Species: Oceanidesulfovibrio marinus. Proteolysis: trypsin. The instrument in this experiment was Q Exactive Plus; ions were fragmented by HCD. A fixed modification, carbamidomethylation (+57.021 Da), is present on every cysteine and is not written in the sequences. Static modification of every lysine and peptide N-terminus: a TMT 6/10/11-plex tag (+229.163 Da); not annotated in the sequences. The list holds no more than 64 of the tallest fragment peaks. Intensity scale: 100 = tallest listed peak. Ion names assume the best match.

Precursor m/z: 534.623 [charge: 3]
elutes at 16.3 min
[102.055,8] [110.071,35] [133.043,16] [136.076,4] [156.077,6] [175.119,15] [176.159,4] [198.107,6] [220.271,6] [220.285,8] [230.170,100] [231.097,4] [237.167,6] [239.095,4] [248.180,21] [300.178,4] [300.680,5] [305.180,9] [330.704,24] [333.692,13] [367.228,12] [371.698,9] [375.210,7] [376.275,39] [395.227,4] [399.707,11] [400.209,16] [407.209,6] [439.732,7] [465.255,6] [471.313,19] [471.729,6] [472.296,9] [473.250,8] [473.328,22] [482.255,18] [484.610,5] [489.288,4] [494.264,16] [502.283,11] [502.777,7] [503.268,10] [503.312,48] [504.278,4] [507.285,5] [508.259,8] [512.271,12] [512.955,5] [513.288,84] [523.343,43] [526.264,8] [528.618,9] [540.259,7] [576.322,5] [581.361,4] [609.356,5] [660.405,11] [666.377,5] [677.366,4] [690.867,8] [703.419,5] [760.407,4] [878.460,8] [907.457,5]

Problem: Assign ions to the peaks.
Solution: 376.275: y1, 523.343: y2, 660.405: y3, 330.704: y3++, 395.227: y4++, 472.296: b2, 609.356: b3, 305.180: b3++, 666.377: b4, 333.692: b4++, 407.209: b5++, 471.729: b6++, 540.259: b7++, 878.460: b6-CH4SO, 581.361: a3, 513.288: prec-CH4SO+++, 528.618: prec-H2O+++, 102.055: imm(E), 110.071: imm(H), 230.170: whole tag

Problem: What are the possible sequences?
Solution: LEHGM[Oxidation]EHFK - 0.99

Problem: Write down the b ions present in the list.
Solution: b2, b3, b4, b5, b6 and b7.

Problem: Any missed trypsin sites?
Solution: Zero.

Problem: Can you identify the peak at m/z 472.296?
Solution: The peak at m/z 472.296 belongs to b2, i.e. the first 2 residues (LE), charge 1+.